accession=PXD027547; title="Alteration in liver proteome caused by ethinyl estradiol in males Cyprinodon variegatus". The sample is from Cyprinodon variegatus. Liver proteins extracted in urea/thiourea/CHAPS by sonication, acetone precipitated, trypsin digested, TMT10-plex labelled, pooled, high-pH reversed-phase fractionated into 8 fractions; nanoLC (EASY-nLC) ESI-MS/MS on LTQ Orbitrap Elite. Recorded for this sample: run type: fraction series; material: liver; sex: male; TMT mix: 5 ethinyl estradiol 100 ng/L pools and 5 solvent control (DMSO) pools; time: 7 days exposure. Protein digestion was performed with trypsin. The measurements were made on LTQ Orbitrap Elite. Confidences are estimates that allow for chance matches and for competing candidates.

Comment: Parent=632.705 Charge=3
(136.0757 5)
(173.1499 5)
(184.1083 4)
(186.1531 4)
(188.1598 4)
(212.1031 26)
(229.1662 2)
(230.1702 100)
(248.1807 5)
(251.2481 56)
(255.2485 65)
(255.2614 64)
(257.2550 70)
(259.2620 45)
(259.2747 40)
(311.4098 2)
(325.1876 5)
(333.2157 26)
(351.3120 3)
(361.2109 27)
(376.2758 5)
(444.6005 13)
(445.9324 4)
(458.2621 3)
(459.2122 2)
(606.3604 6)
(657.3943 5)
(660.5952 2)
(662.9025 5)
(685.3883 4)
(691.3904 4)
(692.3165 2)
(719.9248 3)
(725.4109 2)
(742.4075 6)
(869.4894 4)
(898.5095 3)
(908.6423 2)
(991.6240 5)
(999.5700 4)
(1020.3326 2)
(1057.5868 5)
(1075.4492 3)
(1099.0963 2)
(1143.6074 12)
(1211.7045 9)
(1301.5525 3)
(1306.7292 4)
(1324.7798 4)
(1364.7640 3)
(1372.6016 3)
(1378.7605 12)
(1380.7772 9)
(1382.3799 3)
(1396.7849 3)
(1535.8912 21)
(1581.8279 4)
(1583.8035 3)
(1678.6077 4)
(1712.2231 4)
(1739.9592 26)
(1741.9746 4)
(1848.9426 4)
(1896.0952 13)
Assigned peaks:
136.0757 → imm(Y)
230.1702 → tag ion
333.2157 → a1
361.2109 → b1
376.2758 → y1
458.2621 → b2
606.3604 → y7 2+
657.3943 → a4
662.9025 → y8 2+
685.3883 → b4
719.9248 → y9 2+
742.4075 → b5
991.6240 → y5
1211.7045 → y7
1324.7798 → y8
1535.8912 → y10
1896.0952 → precursor
Matches:
#1 [+229.1629]-MPNIGYGSNK[+229.1629]K[+229.1629] (99%)
Mods: a TMT 6/10/11-plex tag on the N-terminus, a TMT 6/10/11-plex tag on K10 and a TMT 6/10/11-plex tag on K11
Monoisotopic mass: 1895.0907 Da
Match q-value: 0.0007
Protein: 60S ribosomal protein L32 (A0A3Q2CX18)
Position in protein: 55-65
Observed mass: 1895.093 Da